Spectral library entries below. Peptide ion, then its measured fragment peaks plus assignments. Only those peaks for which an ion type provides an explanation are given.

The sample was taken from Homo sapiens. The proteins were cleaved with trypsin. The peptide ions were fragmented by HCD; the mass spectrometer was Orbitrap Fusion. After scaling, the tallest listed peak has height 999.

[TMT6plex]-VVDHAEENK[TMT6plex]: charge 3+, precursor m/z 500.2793
173.092: I = 32 <int. AE-CO>; 201.085: I = 42 <int. AE>; 230.169: I = 279 <intact tag>; 301.246: I = 30 <a1>; 329.239: I = 81 <b1>
331.694: I = 89 <b4-H2O 2+>; 340.699: I = 408 <b4 2+>; 376.217: I = 66 <b5 2+>; 376.276: I = 114 <y1>; 428.305: I = 73 <b2>
440.739: I = 63 <b6 2+>; 473.290: I = 39 <y2-NH3>; 490.317: I = 165 <y2>; 543.332: I = 999 <b3>; 601.352: I = 48 <y3-H2O>
619.359: I = 163 <y3>; 652.391: I = 28 <a4>; 680.391: I = 68 <b4>; 730.397: I = 65 <y4-H2O>; 748.403: I = 160 <y4>
819.437: I = 83 <y5>
Match probability: 99%

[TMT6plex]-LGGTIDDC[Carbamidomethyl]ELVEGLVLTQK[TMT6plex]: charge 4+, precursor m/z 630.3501
133.043: I = 165 <imm(C(cam))>; 215.139: I = 100 <int. TI>; 229.119: I = 179 <int. ID>; 230.170: I = 534 <intact tag>; 286.140: I = 101 <int. VEG>
300.156: I = 129 <int. EGL>; 343.254: I = 137 <b1>; 376.274: I = 999 <y1>; 487.305: I = 126 <y2-NH3>; 504.333: I = 427 <y2>
530.349: I = 202 <a4>; 540.334: I = 104 <b4-H2O>; 558.344: I = 647 <b4>; 605.381: I = 569 <y3>; 671.431: I = 264 <b5>
700.451: I = 84 <y4-H2O>; 718.461: I = 366 <y4>; 786.454: I = 234 <b6>; 817.529: I = 118 <y5>; 901.481: I = 326 <b7>
1190.548: I = 177 <b9>; 1303.627: I = 95 <b10>
Match probability: 99%

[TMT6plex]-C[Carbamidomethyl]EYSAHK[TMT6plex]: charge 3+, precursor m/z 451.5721
136.075: I = 302 <imm(Y)>; 230.170: I = 999 <intact tag>; 257.171: I = 304 <y2 2+>; 376.276: I = 655 <y1>; 390.201: I = 160 <b1>
491.248: I = 69 <a2>; 513.332: I = 285 <y2>; 519.242: I = 336 <b2>; 682.306: I = 178 <b3>; 741.345: I = 72 <a4>
751.324: I = 73 <b4-H2O>; 769.337: I = 223 <b4>; 840.373: I = 77 <b5>
Match probability: 99%

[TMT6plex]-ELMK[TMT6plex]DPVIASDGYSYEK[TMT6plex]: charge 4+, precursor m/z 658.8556
136.075: I = 999 <imm(Y)>; 230.169: I = 868 <intact tag>; 376.275: I = 806 <y1>; 505.318: I = 338 <y2>; 538.313: I = 493 <b5 2+>
636.375: I = 376 <b7 2+>; 668.378: I = 164 <y3>; 692.917: I = 155 <b8 2+>; 755.414: I = 134 <y4>; 829.463: I = 107 <b11 2+>
Match probability: 98%